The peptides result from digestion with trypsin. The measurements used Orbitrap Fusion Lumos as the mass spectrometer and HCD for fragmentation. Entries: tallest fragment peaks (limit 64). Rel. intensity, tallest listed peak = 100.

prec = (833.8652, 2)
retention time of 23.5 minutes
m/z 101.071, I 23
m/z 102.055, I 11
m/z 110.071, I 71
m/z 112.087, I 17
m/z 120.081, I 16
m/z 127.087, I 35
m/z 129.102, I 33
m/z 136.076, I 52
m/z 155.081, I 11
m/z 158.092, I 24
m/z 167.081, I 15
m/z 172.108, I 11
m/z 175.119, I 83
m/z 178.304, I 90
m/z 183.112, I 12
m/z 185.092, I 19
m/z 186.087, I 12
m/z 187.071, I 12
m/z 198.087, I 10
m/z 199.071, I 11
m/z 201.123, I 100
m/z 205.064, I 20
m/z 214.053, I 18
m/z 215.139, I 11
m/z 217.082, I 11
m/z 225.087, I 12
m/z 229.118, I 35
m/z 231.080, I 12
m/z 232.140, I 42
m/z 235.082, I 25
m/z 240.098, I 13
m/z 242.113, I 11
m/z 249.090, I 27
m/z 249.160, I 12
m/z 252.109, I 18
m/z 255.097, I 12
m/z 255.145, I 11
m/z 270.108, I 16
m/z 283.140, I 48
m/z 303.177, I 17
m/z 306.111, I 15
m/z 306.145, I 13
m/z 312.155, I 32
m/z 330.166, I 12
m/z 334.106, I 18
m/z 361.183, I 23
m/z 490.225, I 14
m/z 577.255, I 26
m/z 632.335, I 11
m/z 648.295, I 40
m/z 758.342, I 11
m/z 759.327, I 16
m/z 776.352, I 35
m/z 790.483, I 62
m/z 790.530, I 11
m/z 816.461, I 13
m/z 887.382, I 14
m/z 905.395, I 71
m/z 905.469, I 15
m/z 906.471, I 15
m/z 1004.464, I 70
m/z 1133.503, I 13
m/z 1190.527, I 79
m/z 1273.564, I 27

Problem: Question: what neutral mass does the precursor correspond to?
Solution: Multiplying (m/z − 1.00728) by 2 gives a neutral mass of 1665.716 Da.

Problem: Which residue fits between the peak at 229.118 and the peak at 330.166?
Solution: The separation is 101.048, consistent with threonine (T) at residue mass 101.048.

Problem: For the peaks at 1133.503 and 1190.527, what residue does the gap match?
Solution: Difference 57.024, in line with glycine (G) (residue mass 57.021).

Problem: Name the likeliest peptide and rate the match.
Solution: DITM[+15.9949]GEVEQASEEGR, near certain

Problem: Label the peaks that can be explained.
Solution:
- 175.119: y1
- 232.140: y2
- 361.183: y3
- 490.225: y4
- 577.255: y5
- 648.295: y6
- 776.352: y7
- 905.395: y8
- 1004.464: y9
- 1133.503: y10
- 1190.527: y11
- 229.118: b2
- 330.166: b3
- 158.092: y1-NH3
- 758.342: y7-H2O
- 759.327: y7-NH3
- 887.382: y8-H2O
- 1273.564: y12-CH4SO
- 312.155: b3-H2O
- 201.123: a2
- 187.071: GE internal
- 199.071: SE-H2O internal
- 205.064: M[+15.9949]G internal
- 215.139: IT internal
- 217.082: SE internal
- 231.080: TM[+15.9949]-H2O internal
- 249.090: TM[+15.9949] internal
- 306.111: TM[+15.9949]G internal
- 334.106: M[+15.9949]GE internal
- 101.071: imm. Q
- 102.055: imm. E
- 112.087: imm. R-NH3

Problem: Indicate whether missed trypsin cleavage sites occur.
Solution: Count: 0.